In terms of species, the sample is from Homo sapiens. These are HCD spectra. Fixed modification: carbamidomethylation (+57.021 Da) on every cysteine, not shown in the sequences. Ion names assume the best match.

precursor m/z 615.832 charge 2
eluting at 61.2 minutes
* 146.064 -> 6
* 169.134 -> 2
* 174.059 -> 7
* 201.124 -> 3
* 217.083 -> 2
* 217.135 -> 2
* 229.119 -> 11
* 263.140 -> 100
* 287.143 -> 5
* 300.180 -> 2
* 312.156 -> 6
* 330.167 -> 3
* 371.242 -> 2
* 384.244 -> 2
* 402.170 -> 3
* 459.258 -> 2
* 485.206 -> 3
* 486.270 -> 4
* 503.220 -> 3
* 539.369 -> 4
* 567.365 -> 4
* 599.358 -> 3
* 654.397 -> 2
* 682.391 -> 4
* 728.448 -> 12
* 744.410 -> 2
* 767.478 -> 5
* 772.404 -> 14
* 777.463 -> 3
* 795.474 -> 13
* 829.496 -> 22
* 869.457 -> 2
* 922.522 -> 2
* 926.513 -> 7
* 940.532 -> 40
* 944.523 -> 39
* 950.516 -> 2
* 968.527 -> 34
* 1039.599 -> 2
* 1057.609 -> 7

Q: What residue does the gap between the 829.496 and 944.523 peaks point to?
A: That is a gap of 115.027, so it matches aspartate (D) (residue mass 115.027).

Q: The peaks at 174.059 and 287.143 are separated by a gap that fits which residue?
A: The observed gap, 113.084, agrees with the residue mass of leucine or isoleucine (L/I), 113.084.

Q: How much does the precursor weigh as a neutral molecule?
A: From (m/z − 1.00728) × 2 we get 1229.649 Da.

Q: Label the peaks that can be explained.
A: 263.140: y2 +PF | 459.258: y4 +PV | 728.448: y6 +LR | 829.496: y7 +T | 944.523: y8 +D | 1057.609: y9 +I | 174.059: b1 +(ac)-M | 287.143: b2 +I | 402.170: b3 +D | 503.220: b4 +T | 772.404: b6 +LR | 869.457: b7 +P | 968.527: b8 +V | 926.513: y8-H2O | 1039.599: y9-H2O | 485.206: b4-H2O | 950.516: b8-H2O | 146.064: a1 | 744.410: a6 | 940.532: a8 | 201.124: ID-CO internal | 217.083: DT internal | 229.119: ID internal | 312.156: IDT-H2O internal | 330.167: IDT internal | 371.242: TLR internal | 486.270: DTLR internal

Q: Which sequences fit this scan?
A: (ac)-MIDTLRPVPF (0.99)

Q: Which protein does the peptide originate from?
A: Dual specificity protein phosphatase 6 (DUSP6, Q16828), residues 1 to 10.